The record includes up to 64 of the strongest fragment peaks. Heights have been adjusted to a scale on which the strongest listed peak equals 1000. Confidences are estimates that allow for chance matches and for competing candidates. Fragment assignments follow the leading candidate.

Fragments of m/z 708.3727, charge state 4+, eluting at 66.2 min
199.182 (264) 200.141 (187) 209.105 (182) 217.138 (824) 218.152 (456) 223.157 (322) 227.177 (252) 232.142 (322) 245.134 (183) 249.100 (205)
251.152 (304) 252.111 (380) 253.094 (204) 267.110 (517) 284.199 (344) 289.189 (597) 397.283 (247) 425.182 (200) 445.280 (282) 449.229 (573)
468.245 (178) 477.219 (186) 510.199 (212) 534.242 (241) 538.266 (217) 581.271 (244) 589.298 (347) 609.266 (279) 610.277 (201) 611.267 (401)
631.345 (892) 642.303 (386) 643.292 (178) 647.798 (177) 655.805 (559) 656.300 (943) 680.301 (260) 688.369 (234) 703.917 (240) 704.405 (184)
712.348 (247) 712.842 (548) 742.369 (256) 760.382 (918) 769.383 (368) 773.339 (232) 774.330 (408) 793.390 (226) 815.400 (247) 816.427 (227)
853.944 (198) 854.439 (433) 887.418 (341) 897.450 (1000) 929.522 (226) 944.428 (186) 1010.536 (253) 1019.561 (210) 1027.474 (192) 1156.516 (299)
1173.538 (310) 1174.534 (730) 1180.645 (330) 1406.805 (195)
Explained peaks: 897.450 = y(9); 656.300 = b(11)^2+; 760.382 = y(8); 631.345 = y(7); 217.138 = a(2); 1174.534 = b(10); 289.189 = y(3); 449.229 = y(9)^2+; 712.842 = b(12)^2+; 267.110 = int. EH; 218.152 = y(2); 854.439 = b(15)^2+; 774.330 = b(6); 611.267 = b(5); 252.111 = int. NH; 769.383 = b(13)^2+; 284.199 = int. LLG; 887.418 = b(7); 1180.645 = y(12); 223.157 = int. HI-28; 251.152 = int. HI; 1156.516 = b(10)-18; 445.280 = y(5); 199.182 = int. IL-28; 1010.536 = y(10); 227.177 = int. IL; 397.283 = int. ILLG; 703.917 = y(14)^2+; 249.100 = int. EH-18; 253.094 = int. HN(deam); 425.182 = int. GTEH; 1406.805 = y(14); 1027.474 = b(9)-18; 200.141 = y(2)-18; 944.428 = b(8); 245.134 = b(2)
Putative peptide: MLNHN(deam)YIGTEHILLGLIHEGEGVAAK (55%); or MLN(deam)HNYIGTEHILLGLIHEGEGVAAK (40%)
Localization is not certain.
Species: Mycolicibacterium smegmatis

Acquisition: Source organism: Mycolicibacterium smegmatis MC2 155. Recorded for this sample: strain: MC2155; treatment: anti-FLAG co-immunoprecipitation. Protease used: trypsin. Instrument used: Q Exactive.